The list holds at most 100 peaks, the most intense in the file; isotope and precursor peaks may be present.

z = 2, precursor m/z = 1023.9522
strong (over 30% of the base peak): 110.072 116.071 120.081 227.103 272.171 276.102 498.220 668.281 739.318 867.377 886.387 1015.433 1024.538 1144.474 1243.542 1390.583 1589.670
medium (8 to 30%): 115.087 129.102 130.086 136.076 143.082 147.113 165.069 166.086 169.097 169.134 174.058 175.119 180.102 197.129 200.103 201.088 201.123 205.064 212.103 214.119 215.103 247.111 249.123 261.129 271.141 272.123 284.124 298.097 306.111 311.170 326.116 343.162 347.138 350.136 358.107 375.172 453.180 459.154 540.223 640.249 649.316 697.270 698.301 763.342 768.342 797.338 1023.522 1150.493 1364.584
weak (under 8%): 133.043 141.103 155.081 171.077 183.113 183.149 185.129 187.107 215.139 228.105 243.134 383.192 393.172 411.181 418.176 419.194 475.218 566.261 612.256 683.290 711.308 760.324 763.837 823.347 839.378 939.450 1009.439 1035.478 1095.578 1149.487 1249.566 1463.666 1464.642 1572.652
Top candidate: HC(cam)LEQAFEEVM(ox)QAAAAEP, 99%
PTMs: carbamidomethylation on C2 and oxidation on M11
Elemental formula: C86H131N23O31S2
Theoretical neutral mass: 2045.8823 Da
Matched intensity: 52%
Backbone bonds with an ion: 12 of 17
Protein's organism: Spodoptera frugiperda
Observed mass: 2045.890 Da
Interpreted peaks: y1 116.07, b2 298.10, b3 411.18, b4 540.22, b5 668.28, b6 739.32, b7 886.39, b8 1015.43, b9 1144.47, b10 1243.54, b11 1390.58, b13 1589.67, y2-18 227.10, b3-18 393.17, b13-17 1572.65, a3 383.19, int AA-28 115.09, int AA 143.08, int QA 200.10, int AE 201.09, int AAA 214.12, int LE-28 215.14, int LE 243.13, int VM(ox) 247.11, int QAA 271.14, int AAE 272.12, int M(ox)Q 276.10, int AAAE 343.16, int M(ox)QA 347.14, int VM(ox)Q 375.17, int M(ox)QAA 418.18, immonium H 110.07, immonium F 120.08, immonium C(cam) 133.04, y2-18 iso1 228.11

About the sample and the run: The study's record names Spodoptera frugiperda and Trichoplusia ni. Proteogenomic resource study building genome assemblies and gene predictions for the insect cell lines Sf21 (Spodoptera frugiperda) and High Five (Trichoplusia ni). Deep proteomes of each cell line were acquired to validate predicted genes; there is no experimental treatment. Sample conditions: strain: Sf21; material: cells; extract: tryptic peptides, high pH reversed-phase prefractionated; method: MaxQuant Andromeda peak list, HCD FTMS. Digestion was done with trypsin. Fragments with a clear isotope pattern were recalculated as singly charged ions.